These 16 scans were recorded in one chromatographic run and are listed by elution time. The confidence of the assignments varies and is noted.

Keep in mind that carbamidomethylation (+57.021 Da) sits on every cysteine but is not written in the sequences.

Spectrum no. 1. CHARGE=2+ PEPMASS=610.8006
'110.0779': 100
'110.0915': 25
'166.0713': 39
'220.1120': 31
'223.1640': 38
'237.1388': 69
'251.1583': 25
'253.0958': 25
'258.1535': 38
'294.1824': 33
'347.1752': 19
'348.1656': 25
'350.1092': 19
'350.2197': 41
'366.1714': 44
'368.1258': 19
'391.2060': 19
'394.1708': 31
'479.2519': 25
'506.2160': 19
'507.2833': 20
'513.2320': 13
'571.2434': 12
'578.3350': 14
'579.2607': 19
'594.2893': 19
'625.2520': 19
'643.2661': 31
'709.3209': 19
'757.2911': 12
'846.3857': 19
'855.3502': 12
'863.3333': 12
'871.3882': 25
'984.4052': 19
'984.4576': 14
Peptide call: VHLN(deam)LHDDEK
ID confidence: tentative
Lower-ranked matches: none
Peaks accounted for: 237.1388 (b2); 350.2197 (b3); 368.1258 (int(HDD)); 506.2160 (y4); 578.3350 (b5); 625.2520 (y5-H2O); 643.2661 (y5); 871.3882 (y7); 984.4576 (y8)

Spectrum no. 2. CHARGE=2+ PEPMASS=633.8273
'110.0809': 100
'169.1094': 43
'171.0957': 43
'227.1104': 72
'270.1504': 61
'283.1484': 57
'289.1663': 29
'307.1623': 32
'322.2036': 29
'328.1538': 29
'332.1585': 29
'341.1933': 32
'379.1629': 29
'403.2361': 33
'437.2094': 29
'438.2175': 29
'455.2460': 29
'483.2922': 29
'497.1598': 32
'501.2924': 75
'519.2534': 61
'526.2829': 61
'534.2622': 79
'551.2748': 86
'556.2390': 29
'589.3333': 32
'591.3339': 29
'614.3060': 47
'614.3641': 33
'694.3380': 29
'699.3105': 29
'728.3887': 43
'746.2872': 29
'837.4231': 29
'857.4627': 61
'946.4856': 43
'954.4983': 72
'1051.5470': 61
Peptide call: NTPPELN(deam)PANAK
ID confidence: tentative
Lower-ranked matches: NTPPELNPAN(deam)AK (doubtful)
Same sequence; the site is what is uncertain.
Peaks accounted for for the leading candidate: 403.2361 (y4); 526.2829 (y10++); 728.3887 (y7); 954.4983 (y9); 1051.5470 (y10)

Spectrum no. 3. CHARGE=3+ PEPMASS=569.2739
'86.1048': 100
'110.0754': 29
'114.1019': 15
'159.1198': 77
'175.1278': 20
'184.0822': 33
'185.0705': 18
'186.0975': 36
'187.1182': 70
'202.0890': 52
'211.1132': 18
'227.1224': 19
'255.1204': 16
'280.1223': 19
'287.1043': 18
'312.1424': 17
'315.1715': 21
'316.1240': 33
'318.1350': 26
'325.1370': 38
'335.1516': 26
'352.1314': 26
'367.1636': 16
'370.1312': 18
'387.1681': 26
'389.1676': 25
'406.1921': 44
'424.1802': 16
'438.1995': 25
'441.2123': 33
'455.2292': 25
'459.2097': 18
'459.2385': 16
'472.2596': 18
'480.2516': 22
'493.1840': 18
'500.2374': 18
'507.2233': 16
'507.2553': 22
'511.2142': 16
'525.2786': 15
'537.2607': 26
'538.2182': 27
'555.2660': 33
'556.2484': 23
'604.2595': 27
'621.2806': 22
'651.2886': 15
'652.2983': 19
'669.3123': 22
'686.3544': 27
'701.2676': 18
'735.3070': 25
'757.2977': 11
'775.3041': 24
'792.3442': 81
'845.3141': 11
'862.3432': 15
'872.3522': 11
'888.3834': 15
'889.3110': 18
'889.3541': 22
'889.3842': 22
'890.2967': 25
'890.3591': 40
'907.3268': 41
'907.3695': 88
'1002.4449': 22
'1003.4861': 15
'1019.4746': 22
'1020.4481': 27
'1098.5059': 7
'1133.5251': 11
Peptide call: SVANSNIIN(deam)GNNTACR
ID confidence: confident
Lower-ranked matches: none
Molecular formula: C66H112N24O27S; Explained intensity: 31%
Peaks accounted for: 316.1240 (int(NSN)); 335.1516 (y2); 389.1676 (y3-NH3); 406.1921 (y3); 441.2123 (b5-H2O); 604.2595 (y5-NH3); 621.2806 (y5); 669.3123 (b7-NH3); 686.3544 (b7); 735.3070 (y6); 775.3041 (y7-NH3); 792.3442 (y7); 889.3541 (y8-H2O); 890.3591 (y8-NH3); 907.3695 (y8); 1002.4449 (y9-H2O); 1020.4481 (y9); 1133.5251 (y10)

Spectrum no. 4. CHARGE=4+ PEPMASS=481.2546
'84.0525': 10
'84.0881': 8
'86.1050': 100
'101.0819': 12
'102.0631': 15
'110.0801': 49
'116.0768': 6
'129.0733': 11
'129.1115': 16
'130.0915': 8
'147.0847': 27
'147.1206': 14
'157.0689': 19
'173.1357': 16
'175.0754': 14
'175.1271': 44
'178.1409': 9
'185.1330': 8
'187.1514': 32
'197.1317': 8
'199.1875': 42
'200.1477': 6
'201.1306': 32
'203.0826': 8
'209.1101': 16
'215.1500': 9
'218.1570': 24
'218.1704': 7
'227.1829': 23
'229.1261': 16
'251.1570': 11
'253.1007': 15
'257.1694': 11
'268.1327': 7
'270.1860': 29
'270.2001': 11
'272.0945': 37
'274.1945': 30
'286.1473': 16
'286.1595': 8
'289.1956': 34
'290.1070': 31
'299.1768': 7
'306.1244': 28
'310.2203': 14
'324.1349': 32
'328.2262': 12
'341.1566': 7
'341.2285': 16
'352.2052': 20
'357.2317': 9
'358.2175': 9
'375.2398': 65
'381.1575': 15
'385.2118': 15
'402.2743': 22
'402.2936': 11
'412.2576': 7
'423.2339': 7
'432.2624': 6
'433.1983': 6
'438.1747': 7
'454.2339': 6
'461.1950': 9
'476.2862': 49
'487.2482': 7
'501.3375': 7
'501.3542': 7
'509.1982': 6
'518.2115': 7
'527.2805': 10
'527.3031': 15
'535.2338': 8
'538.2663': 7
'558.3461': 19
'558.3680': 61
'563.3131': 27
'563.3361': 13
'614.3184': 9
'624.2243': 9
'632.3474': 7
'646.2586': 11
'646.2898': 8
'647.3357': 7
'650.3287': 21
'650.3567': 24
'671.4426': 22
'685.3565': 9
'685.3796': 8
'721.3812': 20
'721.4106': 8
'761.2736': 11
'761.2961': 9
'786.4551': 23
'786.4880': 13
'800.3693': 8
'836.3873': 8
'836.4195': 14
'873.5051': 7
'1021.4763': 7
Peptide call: ILTLHADHGQN(deam)ASSTTVR
ID confidence: leaning
Lower-ranked matches: ILTLHADHGQNASSTTVR at M+1 (doubtful)
The 1 Da shift has two readings: isotope or deamidation.
Peaks accounted for for the leading candidate: 274.1945 (y2); 310.2203 (b3-H2O); 328.2262 (b3); 357.2317 (y3-H2O); 358.2175 (y3-NH3); 375.2398 (y3); 476.2862 (y4); 563.3131 (y5); 632.3474 (y6-H2O); 650.3567 (y6); 721.3812 (y7); 836.4195 (y8); 1021.4763 (y10)

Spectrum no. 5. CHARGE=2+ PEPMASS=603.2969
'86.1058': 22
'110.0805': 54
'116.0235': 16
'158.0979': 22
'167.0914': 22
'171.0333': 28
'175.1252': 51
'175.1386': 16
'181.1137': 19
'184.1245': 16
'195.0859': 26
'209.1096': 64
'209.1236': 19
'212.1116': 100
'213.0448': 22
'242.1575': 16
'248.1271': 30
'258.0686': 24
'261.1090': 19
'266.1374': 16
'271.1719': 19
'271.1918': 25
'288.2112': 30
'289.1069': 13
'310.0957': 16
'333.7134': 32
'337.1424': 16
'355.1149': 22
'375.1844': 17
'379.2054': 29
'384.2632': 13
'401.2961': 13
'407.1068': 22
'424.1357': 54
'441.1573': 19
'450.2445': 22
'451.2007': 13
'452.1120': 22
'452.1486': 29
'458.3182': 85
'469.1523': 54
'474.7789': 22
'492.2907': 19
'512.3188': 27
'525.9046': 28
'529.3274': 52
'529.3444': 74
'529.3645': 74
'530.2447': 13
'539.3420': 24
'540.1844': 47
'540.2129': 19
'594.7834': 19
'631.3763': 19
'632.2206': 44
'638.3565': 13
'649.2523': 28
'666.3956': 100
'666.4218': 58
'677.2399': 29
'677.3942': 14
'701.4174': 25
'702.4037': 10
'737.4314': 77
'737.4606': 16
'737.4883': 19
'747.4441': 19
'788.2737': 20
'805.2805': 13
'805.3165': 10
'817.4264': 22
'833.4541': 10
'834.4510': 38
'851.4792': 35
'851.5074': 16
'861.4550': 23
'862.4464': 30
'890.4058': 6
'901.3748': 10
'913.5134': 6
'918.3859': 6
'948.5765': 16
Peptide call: unknown

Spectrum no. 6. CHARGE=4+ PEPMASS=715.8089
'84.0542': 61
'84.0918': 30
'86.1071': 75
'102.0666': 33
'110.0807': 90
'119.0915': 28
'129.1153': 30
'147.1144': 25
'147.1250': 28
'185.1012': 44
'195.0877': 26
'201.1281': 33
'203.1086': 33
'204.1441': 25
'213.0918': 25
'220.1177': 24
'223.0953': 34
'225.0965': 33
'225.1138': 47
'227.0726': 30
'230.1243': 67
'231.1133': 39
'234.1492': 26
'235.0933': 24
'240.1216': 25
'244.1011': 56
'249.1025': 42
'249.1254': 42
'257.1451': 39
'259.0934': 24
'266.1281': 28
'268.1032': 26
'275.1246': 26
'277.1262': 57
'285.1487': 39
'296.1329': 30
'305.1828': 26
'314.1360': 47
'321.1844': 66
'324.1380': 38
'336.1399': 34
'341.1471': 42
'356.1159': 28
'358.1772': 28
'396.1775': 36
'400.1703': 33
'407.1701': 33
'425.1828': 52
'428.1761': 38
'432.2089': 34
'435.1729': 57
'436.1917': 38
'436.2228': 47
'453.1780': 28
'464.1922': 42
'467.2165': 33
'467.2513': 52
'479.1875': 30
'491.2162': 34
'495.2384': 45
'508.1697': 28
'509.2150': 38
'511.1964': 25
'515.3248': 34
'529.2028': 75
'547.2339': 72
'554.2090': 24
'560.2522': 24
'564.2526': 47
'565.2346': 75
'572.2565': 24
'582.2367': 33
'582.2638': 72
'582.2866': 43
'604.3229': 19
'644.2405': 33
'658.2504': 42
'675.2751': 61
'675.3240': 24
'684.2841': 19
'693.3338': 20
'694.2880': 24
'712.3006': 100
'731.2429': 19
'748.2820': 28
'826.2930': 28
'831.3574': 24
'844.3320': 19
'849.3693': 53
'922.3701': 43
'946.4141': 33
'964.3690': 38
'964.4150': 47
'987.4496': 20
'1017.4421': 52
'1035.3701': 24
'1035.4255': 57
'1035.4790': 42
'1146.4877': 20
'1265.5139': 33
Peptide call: TQQHSPQDLSNEETTEAN(deam)HFEDSSK
ID confidence: fairly confident
Lower-ranked matches: none
Molecular formula: C116H174N34O51; Explained intensity: 29%
Peaks accounted for: 147.1144 (y1); 234.1492 (y2); 341.1471 (b3-NH3); 358.1772 (b3); 425.1828 (y7++); 428.1761 (int(SPQD)); 495.2384 (b4); 509.2150 (y9-H2O++); 529.2028 (int(N(deam)HFE)); 547.2339 (y5-H2O); 564.2526 (b5-H2O); 565.2346 (b5-NH3); 582.2638 (b5); 675.2751 (y12-NH3++); 712.3006 (y6); 831.3574 (y7-H2O); 849.3693 (y7); 964.4150 (y8); 1017.4421 (y9-H2O); 1035.4255 (y9); 1035.4790 (b9); 1146.4877 (y10-H2O); 1265.5139 (y11)

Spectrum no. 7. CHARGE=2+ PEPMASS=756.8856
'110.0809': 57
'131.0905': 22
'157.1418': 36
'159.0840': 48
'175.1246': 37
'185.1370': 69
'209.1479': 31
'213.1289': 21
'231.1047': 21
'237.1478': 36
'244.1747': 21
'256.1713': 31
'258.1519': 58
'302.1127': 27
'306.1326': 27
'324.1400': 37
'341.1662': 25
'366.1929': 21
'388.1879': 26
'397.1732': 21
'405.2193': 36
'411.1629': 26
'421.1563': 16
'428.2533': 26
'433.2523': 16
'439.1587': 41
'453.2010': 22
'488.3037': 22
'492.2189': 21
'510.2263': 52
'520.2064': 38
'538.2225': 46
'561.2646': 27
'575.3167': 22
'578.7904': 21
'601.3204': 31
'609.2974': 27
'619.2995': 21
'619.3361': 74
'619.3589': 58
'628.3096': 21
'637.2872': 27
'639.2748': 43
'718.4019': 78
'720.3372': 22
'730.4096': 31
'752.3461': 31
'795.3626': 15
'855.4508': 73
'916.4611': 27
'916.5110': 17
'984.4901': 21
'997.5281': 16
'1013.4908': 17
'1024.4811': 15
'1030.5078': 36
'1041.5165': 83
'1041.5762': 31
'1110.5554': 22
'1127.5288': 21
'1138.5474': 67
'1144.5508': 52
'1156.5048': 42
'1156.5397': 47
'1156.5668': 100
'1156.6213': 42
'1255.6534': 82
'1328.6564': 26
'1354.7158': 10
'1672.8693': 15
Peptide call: SAVVN(deam)GEHVTITER
ID confidence: leaning
Lower-ranked matches: none
Peaks accounted for: 388.1879 (y3-NH3); 439.1587 (int(N(deam)GEH)); 578.7904 (y10++); 601.3204 (y5-H2O); 619.3361 (y5); 628.3096 (y11++); 718.4019 (y6); 795.3626 (b8); 1041.5165 (y9); 1138.5474 (y10-H2O); 1156.5668 (y10); 1354.7158 (y12)

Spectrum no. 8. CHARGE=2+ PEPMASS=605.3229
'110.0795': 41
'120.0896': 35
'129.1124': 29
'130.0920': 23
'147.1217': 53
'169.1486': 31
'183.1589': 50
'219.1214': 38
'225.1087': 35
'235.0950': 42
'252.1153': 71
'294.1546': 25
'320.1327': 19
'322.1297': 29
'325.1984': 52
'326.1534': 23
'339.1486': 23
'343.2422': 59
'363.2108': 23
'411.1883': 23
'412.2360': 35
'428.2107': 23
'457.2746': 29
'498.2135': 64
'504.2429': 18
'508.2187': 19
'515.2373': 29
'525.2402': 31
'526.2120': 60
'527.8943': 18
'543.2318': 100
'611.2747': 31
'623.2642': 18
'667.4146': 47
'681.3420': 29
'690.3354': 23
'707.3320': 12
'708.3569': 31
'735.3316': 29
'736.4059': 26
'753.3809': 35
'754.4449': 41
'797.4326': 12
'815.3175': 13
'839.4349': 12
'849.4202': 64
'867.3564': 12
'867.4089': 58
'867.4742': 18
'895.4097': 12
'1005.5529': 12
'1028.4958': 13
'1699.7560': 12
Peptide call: GFNHSPINPVK
ID confidence: confident
Lower-ranked matches: none
Molecular formula: C55H84N16O15; Explained intensity: 25%
Peaks accounted for: 457.2746 (y4); 515.2373 (a5); 526.2120 (b5-NH3); 543.2318 (b5); 623.2642 (b6-NH3); 667.4146 (y6); 753.3809 (b7); 754.4449 (y7); 867.4089 (b8); 1005.5529 (y9)

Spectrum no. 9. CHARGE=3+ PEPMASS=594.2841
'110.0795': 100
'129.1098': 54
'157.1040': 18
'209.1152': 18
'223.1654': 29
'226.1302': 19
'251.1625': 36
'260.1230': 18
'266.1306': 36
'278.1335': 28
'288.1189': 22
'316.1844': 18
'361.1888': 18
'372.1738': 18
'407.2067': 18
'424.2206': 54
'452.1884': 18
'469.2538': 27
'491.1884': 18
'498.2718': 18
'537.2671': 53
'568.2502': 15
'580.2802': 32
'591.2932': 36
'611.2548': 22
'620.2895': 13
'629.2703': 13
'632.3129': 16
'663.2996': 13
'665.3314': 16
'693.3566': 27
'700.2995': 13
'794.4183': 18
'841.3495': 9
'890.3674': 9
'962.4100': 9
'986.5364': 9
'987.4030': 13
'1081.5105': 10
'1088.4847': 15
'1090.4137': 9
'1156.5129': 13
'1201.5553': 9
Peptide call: GVSAHQITTGEACHLEA
ID confidence: leaning
Lower-ranked matches: none
Peaks accounted for: 580.2802 (b6); 611.2548 (y5-H2O); 629.2703 (y5); 693.3566 (b7); 700.2995 (y6); 794.4183 (b8); 987.4030 (y9); 1081.5105 (b11); 1088.4847 (y10); 1201.5553 (y11)

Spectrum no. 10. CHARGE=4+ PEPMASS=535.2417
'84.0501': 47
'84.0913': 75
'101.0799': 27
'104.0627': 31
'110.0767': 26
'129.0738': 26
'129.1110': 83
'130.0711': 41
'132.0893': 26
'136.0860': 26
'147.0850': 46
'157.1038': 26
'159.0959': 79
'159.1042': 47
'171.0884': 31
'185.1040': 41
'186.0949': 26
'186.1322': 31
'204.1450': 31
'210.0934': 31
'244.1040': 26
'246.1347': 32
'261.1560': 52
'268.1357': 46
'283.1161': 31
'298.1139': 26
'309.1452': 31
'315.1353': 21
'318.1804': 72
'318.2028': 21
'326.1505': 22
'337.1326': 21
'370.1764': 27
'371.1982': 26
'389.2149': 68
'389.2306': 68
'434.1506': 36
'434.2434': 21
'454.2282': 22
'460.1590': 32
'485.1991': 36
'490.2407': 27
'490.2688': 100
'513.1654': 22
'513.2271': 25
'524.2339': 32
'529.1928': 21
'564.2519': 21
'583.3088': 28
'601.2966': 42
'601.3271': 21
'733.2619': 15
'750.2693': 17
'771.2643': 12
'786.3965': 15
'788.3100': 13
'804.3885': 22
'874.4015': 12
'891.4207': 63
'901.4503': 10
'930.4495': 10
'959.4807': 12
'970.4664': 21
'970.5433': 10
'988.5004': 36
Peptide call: SSSN(deam)GMANNANTPSWQTAGGGK
ID confidence: leaning
Lower-ranked matches: none
Peaks accounted for: 261.1560 (y3); 318.1804 (y4); 389.2149 (y5); 434.1506 (b5); 490.2688 (y6); 601.2966 (y7-NH3); 750.2693 (b8); 786.3965 (y8-H2O); 804.3885 (y8); 874.4015 (y9-NH3); 891.4207 (y9); 970.4664 (y10-H2O); 988.5004 (y10)

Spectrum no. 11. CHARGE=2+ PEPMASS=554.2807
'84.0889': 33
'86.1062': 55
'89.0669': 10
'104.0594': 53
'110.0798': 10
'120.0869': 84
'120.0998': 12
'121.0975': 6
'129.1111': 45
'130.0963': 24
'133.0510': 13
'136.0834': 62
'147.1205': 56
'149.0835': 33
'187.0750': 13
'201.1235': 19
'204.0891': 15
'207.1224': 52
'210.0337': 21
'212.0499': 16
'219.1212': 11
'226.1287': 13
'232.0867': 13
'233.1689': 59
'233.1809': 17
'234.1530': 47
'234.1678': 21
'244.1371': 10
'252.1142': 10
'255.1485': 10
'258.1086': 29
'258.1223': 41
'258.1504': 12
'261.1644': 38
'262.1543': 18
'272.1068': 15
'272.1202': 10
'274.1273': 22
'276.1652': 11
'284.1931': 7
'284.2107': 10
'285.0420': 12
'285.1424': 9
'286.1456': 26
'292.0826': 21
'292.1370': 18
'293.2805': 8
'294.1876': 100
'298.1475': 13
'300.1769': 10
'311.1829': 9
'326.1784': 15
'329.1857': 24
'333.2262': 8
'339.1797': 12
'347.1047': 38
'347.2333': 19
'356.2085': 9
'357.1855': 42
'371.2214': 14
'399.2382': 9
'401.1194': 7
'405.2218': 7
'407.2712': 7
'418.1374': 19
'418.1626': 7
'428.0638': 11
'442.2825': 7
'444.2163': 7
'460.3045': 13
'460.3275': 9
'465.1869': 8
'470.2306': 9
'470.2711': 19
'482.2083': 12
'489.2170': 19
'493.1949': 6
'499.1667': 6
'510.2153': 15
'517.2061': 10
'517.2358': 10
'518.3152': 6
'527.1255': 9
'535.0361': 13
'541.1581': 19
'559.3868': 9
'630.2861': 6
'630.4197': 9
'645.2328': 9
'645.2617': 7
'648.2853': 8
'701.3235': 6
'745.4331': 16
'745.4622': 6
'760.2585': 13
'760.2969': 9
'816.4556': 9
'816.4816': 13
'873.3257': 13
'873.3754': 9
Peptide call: MCADAVIISK
ID confidence: leaning
Lower-ranked matches: none
Peaks accounted for: 292.0826 (b2); 347.2333 (y3); 460.3045 (y4); 559.3868 (y5); 630.4197 (y6); 745.4331 (y7); 816.4816 (y8)

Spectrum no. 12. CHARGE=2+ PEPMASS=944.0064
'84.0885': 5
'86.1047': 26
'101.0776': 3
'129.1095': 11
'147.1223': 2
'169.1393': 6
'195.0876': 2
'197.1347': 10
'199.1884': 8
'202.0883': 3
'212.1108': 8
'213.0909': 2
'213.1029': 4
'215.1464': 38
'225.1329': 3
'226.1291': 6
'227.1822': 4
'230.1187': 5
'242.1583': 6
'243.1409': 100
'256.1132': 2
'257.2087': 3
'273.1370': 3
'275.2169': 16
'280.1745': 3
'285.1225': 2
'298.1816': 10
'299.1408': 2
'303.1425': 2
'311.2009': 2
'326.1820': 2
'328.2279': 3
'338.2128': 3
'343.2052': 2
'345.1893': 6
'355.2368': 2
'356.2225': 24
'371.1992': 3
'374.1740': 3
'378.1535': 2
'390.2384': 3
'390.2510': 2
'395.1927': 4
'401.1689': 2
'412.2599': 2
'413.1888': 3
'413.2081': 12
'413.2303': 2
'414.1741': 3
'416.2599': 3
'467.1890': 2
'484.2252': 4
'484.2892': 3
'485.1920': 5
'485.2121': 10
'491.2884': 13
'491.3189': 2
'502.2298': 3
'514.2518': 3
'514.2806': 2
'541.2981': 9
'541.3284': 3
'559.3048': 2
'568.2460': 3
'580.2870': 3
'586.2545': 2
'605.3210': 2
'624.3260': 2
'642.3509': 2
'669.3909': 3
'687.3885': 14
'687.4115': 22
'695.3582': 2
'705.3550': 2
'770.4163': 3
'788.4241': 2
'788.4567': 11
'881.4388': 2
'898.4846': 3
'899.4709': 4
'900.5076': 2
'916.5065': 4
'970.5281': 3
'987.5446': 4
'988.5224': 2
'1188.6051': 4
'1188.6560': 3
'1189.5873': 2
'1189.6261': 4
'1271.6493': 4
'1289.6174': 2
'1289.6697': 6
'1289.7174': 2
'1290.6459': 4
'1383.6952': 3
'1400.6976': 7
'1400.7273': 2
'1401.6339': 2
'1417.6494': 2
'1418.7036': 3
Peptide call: IEIIQ(deam)TSNAQTPVTDKK
ID confidence: tentative
Lower-ranked matches: IEIIQTSNAQTPVTDKK at M+1 (doubtful); IEIIQTSN(deam)AQTPVTDKK (doubtful)
Peaks accounted for for the leading candidate: 328.2279 (a3); 338.2128 (b3-H2O); 356.2225 (b3); 390.2384 (y3); 491.2884 (y4); 541.2981 (int(PVTDK)); 669.3909 (y6-H2O); 687.4115 (y6); 788.4567 (y7); 898.4846 (y8-H2O); 899.4709 (y8-NH3); 916.5065 (y8); 970.5281 (y9-NH3); 987.5446 (y9); 1188.6051 (y11); 1271.6493 (y12-H2O); 1289.6697 (y12); 1400.6976 (y13-H2O); 1418.7036 (y13)

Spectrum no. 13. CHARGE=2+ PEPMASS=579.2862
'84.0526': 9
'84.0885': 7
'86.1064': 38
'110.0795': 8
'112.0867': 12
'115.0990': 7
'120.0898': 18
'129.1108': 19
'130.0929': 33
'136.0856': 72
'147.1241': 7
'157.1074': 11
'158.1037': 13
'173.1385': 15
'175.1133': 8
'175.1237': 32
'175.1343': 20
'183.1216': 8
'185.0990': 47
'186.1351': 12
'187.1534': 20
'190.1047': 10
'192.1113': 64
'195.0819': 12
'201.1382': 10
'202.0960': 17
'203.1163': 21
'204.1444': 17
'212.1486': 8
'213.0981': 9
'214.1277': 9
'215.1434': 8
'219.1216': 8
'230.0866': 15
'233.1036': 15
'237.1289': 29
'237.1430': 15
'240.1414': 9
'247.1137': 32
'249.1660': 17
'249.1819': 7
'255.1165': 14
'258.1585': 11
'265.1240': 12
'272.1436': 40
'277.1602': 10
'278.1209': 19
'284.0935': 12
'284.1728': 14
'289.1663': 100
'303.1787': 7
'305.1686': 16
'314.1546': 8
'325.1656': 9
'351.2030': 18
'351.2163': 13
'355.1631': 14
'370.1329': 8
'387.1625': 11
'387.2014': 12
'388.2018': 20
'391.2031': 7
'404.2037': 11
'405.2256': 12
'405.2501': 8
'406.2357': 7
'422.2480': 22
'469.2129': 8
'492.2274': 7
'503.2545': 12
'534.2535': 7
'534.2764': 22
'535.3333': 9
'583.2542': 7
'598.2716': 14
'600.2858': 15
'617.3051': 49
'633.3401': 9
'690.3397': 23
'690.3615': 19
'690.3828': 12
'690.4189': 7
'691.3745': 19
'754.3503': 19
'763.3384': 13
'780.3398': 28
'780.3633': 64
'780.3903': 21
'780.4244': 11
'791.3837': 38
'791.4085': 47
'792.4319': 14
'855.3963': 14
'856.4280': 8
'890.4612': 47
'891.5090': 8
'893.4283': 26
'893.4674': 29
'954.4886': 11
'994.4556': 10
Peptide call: YTIYNVN(deam)NR
ID confidence: leaning
Lower-ranked matches: YTIYNVNN(deam)R (doubtful)
Same sequence; the site is what is uncertain.
Peaks accounted for for the leading candidate: 112.0867 (imm(R-NH3)); 157.1074 (y1-H2O); 289.1663 (y2); 387.1625 (y3-NH3); 503.2545 (y4); 617.3051 (y5); 763.3384 (y6-NH3); 780.3633 (y6)

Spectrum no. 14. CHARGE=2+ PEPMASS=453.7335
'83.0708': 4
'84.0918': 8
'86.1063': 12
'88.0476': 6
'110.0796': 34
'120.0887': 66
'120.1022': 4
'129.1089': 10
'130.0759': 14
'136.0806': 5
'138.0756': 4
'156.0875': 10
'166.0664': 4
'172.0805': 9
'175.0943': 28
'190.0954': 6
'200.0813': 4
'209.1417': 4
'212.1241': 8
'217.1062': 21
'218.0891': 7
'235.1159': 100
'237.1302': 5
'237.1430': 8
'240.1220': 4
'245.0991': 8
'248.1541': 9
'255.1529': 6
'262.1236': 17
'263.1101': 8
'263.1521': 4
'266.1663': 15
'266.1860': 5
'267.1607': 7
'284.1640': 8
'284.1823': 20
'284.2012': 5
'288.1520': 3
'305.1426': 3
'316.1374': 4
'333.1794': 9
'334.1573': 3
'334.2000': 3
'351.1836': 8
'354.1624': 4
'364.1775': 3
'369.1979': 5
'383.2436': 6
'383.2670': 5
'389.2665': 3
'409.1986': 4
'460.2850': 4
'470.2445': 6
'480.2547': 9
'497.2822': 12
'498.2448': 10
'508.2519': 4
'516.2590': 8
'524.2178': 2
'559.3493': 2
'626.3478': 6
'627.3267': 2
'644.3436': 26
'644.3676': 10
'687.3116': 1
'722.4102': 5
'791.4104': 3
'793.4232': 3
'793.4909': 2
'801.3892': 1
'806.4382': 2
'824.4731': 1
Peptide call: DFFNVHK
ID confidence: leaning
Lower-ranked matches: none
Peaks accounted for: 383.2436 (y3); 480.2547 (y4-NH3); 497.2822 (y4); 524.2178 (b4); 627.3267 (y5-NH3); 644.3436 (y5); 791.4104 (y6)

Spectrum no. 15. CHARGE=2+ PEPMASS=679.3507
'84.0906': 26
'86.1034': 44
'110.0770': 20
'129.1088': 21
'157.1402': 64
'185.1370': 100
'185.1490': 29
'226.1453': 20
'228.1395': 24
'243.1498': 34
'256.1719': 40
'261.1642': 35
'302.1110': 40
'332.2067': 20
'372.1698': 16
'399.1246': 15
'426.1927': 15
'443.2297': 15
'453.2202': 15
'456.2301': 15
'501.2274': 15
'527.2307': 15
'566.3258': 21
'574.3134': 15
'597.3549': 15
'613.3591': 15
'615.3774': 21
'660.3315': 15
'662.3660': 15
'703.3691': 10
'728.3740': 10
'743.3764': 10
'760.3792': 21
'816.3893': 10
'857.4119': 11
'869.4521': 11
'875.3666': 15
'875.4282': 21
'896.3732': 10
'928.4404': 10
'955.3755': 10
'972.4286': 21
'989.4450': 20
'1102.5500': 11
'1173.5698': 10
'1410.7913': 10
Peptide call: ALALNN(deam)GEIEANK
ID confidence: leaning
Lower-ranked matches: ALALN(deam)NGEIEANK (doubtful)
Same sequence; the site is what is uncertain.
Peaks accounted for for the leading candidate: 443.2297 (y4-H2O); 574.3134 (y5); 703.3691 (y6); 760.3792 (y7); 857.4119 (y8-H2O); 972.4286 (y9-NH3); 989.4450 (y9); 1102.5500 (y10); 1173.5698 (y11)

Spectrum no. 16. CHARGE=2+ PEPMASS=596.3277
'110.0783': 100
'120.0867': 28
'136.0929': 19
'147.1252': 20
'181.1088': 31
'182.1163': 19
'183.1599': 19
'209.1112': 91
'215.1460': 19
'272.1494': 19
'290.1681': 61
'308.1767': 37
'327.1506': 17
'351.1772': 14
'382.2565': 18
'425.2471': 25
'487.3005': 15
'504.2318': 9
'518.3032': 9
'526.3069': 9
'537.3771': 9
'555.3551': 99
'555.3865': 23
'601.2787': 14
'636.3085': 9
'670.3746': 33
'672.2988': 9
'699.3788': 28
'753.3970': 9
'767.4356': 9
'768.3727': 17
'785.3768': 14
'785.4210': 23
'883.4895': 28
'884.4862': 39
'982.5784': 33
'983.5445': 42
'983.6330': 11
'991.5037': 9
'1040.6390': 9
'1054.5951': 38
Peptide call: HAVVN(deam)DLPLGR
ID confidence: leaning
Lower-ranked matches: none
Peaks accounted for: 181.1088 (a2); 308.1767 (b3); 425.2471 (y4-NH3); 555.3551 (y5); 785.4210 (y7); 884.4862 (y8); 983.5445 (y9); 1054.5951 (y10)

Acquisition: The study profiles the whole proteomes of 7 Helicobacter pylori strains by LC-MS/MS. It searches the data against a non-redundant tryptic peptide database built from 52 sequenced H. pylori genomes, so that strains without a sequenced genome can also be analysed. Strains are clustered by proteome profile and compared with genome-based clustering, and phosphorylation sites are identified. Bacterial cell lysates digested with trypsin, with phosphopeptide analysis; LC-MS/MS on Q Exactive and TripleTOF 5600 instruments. The sample: organism: Helicobacter pylori. The proteins were cleaved with trypsin.